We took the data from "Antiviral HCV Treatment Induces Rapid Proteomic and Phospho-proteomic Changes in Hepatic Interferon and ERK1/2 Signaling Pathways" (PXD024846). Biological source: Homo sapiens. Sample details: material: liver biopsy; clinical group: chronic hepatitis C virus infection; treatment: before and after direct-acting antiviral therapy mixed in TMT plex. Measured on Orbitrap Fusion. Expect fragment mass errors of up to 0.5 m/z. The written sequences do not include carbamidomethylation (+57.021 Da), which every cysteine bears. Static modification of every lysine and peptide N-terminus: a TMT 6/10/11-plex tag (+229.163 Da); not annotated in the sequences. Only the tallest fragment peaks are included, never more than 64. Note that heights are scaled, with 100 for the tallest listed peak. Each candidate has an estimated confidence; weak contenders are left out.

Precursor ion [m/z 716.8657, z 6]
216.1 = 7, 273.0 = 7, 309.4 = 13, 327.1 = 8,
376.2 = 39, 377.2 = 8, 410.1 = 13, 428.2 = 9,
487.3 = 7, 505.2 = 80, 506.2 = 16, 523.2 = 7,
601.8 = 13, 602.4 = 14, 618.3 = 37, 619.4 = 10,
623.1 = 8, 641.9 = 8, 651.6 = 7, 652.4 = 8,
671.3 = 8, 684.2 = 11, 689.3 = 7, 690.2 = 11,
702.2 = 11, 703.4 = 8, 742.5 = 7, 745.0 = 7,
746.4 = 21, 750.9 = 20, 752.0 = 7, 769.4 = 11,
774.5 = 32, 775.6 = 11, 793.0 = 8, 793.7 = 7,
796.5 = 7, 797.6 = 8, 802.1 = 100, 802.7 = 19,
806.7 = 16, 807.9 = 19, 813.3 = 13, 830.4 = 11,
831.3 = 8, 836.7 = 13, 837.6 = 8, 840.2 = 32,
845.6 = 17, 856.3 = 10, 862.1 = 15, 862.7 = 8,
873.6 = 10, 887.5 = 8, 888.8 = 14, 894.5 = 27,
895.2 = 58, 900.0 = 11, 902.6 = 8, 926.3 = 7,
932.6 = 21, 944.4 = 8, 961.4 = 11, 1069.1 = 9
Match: unknown